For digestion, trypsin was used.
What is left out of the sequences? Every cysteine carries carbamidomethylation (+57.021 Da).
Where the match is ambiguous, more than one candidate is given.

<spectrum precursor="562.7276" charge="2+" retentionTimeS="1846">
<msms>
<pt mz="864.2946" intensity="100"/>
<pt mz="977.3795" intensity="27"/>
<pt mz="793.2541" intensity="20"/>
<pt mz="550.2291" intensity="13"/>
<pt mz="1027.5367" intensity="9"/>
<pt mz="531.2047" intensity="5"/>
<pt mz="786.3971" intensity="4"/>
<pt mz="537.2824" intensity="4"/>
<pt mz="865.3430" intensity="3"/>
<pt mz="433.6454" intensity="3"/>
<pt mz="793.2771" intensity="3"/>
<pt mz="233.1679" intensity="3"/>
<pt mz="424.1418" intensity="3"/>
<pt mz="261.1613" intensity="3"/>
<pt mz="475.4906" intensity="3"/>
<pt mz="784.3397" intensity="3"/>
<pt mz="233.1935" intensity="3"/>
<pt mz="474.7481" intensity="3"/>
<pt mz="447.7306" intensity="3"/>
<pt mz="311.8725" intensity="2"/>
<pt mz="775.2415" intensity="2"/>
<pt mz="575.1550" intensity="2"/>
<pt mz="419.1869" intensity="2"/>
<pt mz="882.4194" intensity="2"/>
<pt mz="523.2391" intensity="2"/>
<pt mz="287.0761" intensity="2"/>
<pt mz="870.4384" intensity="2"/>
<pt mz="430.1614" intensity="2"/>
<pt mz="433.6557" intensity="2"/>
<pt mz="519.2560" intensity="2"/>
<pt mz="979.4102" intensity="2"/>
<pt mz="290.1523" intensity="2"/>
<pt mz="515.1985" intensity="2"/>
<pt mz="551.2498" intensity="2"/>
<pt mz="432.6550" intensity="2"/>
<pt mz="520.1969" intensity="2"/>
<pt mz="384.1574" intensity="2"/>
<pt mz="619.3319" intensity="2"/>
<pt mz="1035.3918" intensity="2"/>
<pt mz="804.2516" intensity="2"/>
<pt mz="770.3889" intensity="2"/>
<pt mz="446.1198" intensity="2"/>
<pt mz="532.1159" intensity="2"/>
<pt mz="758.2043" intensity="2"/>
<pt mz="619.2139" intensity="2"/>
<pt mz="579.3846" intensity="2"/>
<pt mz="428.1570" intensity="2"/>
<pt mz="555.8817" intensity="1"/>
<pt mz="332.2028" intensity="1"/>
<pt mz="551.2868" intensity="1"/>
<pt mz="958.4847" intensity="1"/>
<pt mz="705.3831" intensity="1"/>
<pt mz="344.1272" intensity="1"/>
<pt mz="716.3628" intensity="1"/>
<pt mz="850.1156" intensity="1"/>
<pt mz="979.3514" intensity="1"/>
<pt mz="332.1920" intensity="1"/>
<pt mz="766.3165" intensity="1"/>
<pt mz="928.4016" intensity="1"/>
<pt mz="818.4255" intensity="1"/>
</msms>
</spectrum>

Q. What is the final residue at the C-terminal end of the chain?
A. Arginine, symbol R.

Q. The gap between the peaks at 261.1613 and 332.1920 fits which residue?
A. Measured gap 71.0307 versus residue mass 71.0371: a match to alanine (A).

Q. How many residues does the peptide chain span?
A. The peptide has 8 residues.

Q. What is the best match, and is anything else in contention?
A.
- FLAY(ph)MEDR [secure]

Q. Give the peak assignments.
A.
y3 419.1869
y4 550.2291
y5 793.2541
y6 864.2946
y6²⁺ 432.6550
y7 977.3795
b2 261.1613
b3 332.1920
y5-H2O 775.2415
y6-NH3²⁺ 424.1418
a2 233.1679
int LAY(ph) 428.1570
int AY(ph)ME 575.1550

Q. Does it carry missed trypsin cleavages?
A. There are none.

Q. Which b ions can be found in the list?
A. b2 and b3.